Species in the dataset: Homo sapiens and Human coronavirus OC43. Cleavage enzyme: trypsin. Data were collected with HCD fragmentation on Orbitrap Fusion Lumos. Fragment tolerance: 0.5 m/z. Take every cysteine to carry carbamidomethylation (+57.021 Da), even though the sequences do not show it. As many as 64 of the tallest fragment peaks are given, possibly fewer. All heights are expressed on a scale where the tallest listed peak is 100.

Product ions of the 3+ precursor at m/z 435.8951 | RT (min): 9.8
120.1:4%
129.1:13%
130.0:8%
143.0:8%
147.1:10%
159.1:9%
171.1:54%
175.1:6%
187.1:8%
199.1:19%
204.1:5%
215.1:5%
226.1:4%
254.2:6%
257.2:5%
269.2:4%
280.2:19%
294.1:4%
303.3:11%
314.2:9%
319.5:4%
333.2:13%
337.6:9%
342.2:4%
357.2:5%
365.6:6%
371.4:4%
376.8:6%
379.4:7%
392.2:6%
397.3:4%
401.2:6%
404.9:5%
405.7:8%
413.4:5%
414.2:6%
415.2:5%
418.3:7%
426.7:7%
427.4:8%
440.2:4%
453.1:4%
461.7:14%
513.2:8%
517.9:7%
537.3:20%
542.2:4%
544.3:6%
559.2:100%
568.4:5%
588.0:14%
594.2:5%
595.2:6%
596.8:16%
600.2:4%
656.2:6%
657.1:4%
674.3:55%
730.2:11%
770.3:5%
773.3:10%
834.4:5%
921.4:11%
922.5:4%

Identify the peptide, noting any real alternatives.
IGTLSCHPHGVK - 0.99

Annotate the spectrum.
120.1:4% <unassigned>
129.1:13% <y1-H2O>
130.0:8% <unassigned>
143.0:8% <a2>
147.1:10% <y1>
159.1:9% <unassigned>
171.1:54% <b2>
175.1:6% <unassigned>
187.1:8% <unassigned>
199.1:19% <unassigned>
204.1:5% <unassigned>
215.1:5% <unassigned>
226.1:4% <unassigned>
254.2:6% <b3-H2O>
257.2:5% <unassigned>
269.2:4% <y5++>
280.2:19% <unassigned>
294.1:4% <unassigned>
303.3:11% <y3>
314.2:9% <unassigned>
319.5:4% <unassigned>
333.2:13% <unassigned>
337.6:9% <y6++>
342.2:4% <unassigned>
357.2:5% <unassigned>
365.6:6% <unassigned>
371.4:4% <unassigned>
376.8:6% <unassigned>
379.4:7% <unassigned>
392.2:6% <unassigned>
397.3:4% <unassigned>
401.2:6% <unassigned>
404.9:5% <unassigned>
405.7:8% <unassigned>
413.4:5% <unassigned>
414.2:6% <unassigned>
415.2:5% <unassigned>
418.3:7% <unassigned>
426.7:7% <unassigned>
427.4:8% <unassigned>
440.2:4% <y4>
453.1:4% <unassigned>
461.7:14% <y8++>
513.2:8% <unassigned>
517.9:7% <y9++>
537.3:20% <y5>
542.2:4% <unassigned>
544.3:6% <unassigned>
559.2:100% <y10-H2O++>
568.4:5% <y10++>
588.0:14% <y11-H2O++>
594.2:5% <unassigned>
595.2:6% <unassigned>
596.8:16% <y11++>
600.2:4% <unassigned>
656.2:6% <unassigned>
657.1:4% <unassigned>
674.3:55% <y6>
730.2:11% <unassigned>
770.3:5% <unassigned>
773.3:10% <unassigned>
834.4:5% <y7>
921.4:11% <y8>
922.5:4% <y8 isotope>